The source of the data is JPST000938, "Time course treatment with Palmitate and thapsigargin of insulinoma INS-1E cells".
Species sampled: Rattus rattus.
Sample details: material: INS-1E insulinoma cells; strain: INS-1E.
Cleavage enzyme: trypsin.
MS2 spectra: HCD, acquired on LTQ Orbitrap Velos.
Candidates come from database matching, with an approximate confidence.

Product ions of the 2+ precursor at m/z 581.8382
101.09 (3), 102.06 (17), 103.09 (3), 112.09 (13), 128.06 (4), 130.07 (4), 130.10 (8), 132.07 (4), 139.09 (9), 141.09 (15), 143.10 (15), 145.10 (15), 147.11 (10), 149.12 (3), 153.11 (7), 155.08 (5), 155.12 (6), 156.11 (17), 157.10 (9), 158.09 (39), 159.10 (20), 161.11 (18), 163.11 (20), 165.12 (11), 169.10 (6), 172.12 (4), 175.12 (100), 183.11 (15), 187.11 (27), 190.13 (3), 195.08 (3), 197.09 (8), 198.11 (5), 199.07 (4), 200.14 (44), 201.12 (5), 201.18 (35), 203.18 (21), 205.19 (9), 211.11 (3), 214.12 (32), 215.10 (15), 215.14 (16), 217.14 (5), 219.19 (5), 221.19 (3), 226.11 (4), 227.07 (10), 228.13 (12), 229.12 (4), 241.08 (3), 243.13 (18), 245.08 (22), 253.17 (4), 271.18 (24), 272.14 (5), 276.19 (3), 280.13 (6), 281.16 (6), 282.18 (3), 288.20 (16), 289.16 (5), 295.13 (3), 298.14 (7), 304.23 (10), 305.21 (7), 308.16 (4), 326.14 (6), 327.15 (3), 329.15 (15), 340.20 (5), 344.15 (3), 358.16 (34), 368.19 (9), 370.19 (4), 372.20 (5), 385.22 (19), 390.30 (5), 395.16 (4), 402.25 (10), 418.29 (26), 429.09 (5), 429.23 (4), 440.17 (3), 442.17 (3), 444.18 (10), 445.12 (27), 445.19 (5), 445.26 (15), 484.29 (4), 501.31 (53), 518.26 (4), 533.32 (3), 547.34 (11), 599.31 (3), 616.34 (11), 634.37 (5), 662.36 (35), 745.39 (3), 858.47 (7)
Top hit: [iTRAQ8plex]-LEDVNIR
Estimated probability: 0.99
Modifications: an iTRAQ 8-plex tag on the N-terminus | Calculated mass: 1161.6660 Da | Error: -3.6 ppm | Explained intensity: 36% | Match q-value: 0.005 | Stretches of unproven order: none
Fragment matches:
y1+	175.12
y2+	288.20
y3+	402.25
y4+	501.31
y5+	616.34
y6+	745.39
b1+	418.29
b2+	547.34
b3+	662.36
y1-NH3+	158.09
y2-NH3+	271.18
y3-NH3+	385.22
y4-NH3+	484.29
y5-NH3+	599.31
a1+	390.30
a3+	634.37
internal EDV-H2O	326.14
internal DVN	329.15
internal EDV	344.15
immonium E	102.06
immonium R-NH3	112.09
tag ion	305.21